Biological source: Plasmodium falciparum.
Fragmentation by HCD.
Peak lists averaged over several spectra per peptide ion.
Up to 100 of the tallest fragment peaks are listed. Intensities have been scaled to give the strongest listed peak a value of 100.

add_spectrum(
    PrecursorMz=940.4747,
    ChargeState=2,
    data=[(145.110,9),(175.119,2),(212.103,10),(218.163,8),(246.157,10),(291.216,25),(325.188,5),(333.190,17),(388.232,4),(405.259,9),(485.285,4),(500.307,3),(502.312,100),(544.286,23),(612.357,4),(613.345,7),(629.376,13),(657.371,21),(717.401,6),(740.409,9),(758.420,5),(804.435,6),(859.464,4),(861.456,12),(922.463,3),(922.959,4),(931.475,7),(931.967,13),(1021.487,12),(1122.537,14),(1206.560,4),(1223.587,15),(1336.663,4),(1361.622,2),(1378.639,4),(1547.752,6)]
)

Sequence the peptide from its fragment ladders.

The 2+ precursor ion, m/z 940.4747, has neutral mass 1878.935 Da.

With water plus a proton (19.018) as the starting point, the y ladder from the C-terminus reads:
y1 291.216: +272.198 = K(+144.10)
y2 405.259: +114.043 = N
y3 502.312: +97.053 = P
y5 717.401: +215.089 = possibly N + T, or Q + S (order not shown)
y6 804.435: +87.034 = S
y7 861.456: +57.021 = G
y? 1021.487: +160.031 = possibly C + G (order not shown)
y? 1122.537: +101.050 = T
y? 1223.587: +101.050 = T
y? 1336.663: +113.076 = L/I
y? 1547.752: +211.089 = possibly N + P (order not shown)
The whole peptide (MH+) lies 332.19 above the last y ion, matching possibly S + T, after taking off the terminal +144.10 (order not shown)

Here is the b series, read from the N-terminus and starting from a proton (1.007):
b1 246.157: +245.150 = T with the terminal +144.10
b2 333.190: +87.033 = S
b4 544.286: +211.096 = possibly N + P (order not shown)
b5 657.371: +113.085 = L/I
b6 758.420: +101.049 = T
b7 859.464: +101.044 = T
b? 1378.639: +519.175 = residues left unassigned
Gap between the last b ion and the whole peptide (MH+, less water): 483.29 = residues left unassigned

What the steps support is (+144.10)-TS{211.096}LTT{160.031}GS{215.089}PNK(+144.10); they leave the rest open. L = Leu or Ile.

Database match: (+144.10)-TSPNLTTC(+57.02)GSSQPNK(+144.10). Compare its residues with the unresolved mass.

The gap of 211.096 is PN, calculated 211.096.
The gap of 160.031 is C(+57.02), calculated 160.031.
The gap of 215.089 is SQ, calculated 215.091.
The whole peptide comes to 1878.935 Da, against 1878.935 measured.

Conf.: high, 99%
Assignments:
- 145.110: intact tag
- 212.103: internal PN
- 218.163: a1
- 246.157: b1
- 291.216: y1
- 325.188: internal PNL
- 333.190: b2
- 388.232: y2-NH3
- 405.259: y2
- 485.285: y3-NH3
- 502.312: y3
- 544.286: b4
- 612.357: y4-H2O
- 613.345: y4-NH3
- 629.376: a5
- 657.371: b5
- 717.401: y5
- 740.409: b6-H2O
- 758.420: b6
- 804.435: y6
- 859.464: b7
- 861.456: y7
- 931.475: precursor-H2O++
- 931.967: precursor-NH3++
- 1021.487: y8
- 1122.537: y9
- 1206.560: y10-NH3
- 1223.587: y10
- 1336.663: y11
- 1361.622: b12-NH3
- 1378.639: b12
- 1547.752: y13